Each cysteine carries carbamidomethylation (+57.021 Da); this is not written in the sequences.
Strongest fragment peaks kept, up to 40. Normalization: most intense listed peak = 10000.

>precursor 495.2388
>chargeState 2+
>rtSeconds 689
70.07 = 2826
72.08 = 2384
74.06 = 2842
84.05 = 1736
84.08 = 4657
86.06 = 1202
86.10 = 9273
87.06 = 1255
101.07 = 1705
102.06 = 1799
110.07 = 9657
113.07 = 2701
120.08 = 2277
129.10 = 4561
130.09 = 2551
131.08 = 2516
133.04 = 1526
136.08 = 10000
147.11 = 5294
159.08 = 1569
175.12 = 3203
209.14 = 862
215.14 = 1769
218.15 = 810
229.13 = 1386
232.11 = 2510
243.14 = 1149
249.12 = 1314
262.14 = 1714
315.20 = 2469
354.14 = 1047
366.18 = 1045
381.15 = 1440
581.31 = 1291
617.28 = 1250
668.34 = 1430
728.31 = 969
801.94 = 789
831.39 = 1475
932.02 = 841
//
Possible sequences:
  GTYSEHPAK (99%)
Calculated monoisotopic mass: 988.4614 Da | Mass error: +1.7 ppm | Intensity explained: 58% | Neutral mass: 988.463 Da
Ions assigned:
136.08: Y immonium
110.07: H immonium
147.11: y1
84.08: K-NH3 immonium
129.10: y1-H2O
74.06: T immonium
70.07: P immonium
130.09: y1-NH3
131.08: a2
315.20: y3
102.06: E immonium
84.05: E-H2O immonium
159.08: b2
831.39: y7
668.34: y6
581.31: y5
354.14: int SEH
218.15: y2

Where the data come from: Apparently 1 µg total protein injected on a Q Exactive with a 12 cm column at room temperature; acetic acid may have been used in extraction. Enzymatic digestion was performed using trypsin. Fragmentation technique: HCD.